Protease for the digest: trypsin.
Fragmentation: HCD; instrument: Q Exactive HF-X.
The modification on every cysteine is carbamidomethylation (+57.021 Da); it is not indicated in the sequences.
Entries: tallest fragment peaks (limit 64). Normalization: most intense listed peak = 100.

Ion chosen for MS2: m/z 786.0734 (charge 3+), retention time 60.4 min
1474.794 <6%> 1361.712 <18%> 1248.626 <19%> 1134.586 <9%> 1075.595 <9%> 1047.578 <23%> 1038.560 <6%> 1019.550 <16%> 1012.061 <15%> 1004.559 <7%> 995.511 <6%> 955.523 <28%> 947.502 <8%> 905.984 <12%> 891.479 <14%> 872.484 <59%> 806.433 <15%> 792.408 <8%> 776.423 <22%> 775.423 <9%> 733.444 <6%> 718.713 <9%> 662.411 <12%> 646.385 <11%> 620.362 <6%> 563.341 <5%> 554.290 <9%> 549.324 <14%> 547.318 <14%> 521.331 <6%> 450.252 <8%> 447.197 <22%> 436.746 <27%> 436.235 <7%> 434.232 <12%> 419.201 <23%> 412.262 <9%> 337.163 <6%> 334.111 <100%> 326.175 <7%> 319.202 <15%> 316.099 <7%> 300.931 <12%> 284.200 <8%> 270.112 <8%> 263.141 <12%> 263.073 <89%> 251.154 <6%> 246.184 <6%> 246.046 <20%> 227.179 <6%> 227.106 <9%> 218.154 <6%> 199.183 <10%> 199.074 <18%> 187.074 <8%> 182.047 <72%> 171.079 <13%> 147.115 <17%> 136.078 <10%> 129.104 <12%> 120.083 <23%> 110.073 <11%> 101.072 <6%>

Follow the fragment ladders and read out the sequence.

The precursor at m/z 786.0734 with charge 3+ has a neutral mass of 2355.198 Da.

y ladder, starting at 19.018 for water plus a proton, read from the C-terminus:
y1 147.115: +128.097 = K
y2 218.154: +71.039 = A
y3 319.202: +101.048 = T
y4 434.232: +115.030 = D
y5 547.318: +113.086 = L/I
y6 646.385: +99.067 = V
y7 775.423: +129.038 = E
y8 872.484: +97.061 = P
y9 1019.550: +147.066 = F
y10 1134.586: +115.036 = D
y11 1248.626: +114.040 = N
y12 1361.712: +113.086 = L/I
y13 1474.794: +113.082 = L/I
Delta mass, final y ion to intact peptide (MH+): 881.41 = a stretch of undetermined residues

b ions in order from the N-terminus, measured from a proton (1.007):
b2 263.073: +262.066 = a gap, perhaps D + M(+15.99), or M + M
b3 334.111: +71.038 = A
b4 447.197: +113.086 = L/I
b 995.511: +548.314 = a stretch of undetermined residues

b 447.197 plus y 1474.794 differs from the neutral mass plus two protons by 435.22 = a stretch of undetermined residues

Partial sequence: [gap 262.066]AL[gap 435.22]LLNDFPEVLDTAK. L stands for leucine or isoleucine, which have the same mass.

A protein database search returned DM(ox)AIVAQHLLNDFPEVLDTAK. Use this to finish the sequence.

Gap 262.066 -> DM(ox) (262.062)
Gap 435.22 -> VAQH (435.223)
The peptide's calculated mass is 2355.178 Da.

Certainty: 0.90
What each peak is: b(3) (334.111), b(2) (263.073), y(8) (872.484), y(17)(2+) (955.523), y(8)(2+) (436.746), a(4) (419.201), y(19)(2+) (1047.578), imm(F) (120.083), b(4) (447.197), y(11) (1248.626), b(2)-CH4SO (199.074), y(12) (1361.712), y(1) (147.115), y(9) (1019.550), y(3) (319.202), y(18)(2+) (1012.061), y(14)(2+) (806.433), y(5) (547.318), y(1)-H2O (129.104), y(16)(2+) (905.984), y(4) (434.232), imm(H) (110.073), y(6) (646.385), int(LL-CO) (199.183), int(PE) (227.106), int(PEVLD) (554.290), int(IVAQ) (412.262), y(7) (775.423), y(10) (1134.586), b(3)-CH4SO (270.112), int(AQHL) (450.252), int(AIV) (284.200), int(VAQH) (436.235), b(3)-H2O (316.099), int(PEV) (326.175), y(13) (1474.794), b(9) (995.511), imm(Q) (101.072), y(2) (218.154), int(LL) (227.179), int(HL) (251.154)